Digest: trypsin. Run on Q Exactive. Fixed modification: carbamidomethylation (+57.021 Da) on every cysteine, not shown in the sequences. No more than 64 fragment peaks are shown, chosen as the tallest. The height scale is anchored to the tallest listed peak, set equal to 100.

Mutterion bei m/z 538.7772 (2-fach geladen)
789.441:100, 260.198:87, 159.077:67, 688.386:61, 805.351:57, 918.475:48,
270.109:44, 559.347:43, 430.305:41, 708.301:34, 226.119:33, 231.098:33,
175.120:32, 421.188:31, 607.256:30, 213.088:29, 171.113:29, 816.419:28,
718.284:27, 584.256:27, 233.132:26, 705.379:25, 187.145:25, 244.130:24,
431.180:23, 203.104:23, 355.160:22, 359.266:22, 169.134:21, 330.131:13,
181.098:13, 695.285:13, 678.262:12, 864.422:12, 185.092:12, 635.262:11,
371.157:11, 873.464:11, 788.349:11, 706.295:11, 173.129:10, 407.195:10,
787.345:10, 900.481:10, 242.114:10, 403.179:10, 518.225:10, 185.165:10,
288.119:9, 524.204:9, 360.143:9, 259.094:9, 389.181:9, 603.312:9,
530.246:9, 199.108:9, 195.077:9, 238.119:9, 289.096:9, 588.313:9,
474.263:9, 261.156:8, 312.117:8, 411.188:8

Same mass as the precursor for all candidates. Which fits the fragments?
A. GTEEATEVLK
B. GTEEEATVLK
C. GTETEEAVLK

Option C: GTETEEAVLK.

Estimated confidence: 0.99
Explained peaks:
mz,ion
159.08,b2
260.20,y2
270.11,b3-18
288.12,b3
312.12,internal EEA-18
330.13,internal EEA
359.27,y3
360.14,internal ETE
371.16,b4-18
430.31,y4
431.18,internal TEEA
559.35,y5
688.39,y6
718.28,b7
789.44,y7
900.48,y8-18
918.48,y8
Further peaks fit a co-eluting peptide: DKYCQLPTGECNK (3+), giving b2 244.13, y2 261.16, b3 407.20, y3 421.19, y5 607.26, b5 695.29, y6 708.30, y7 805.35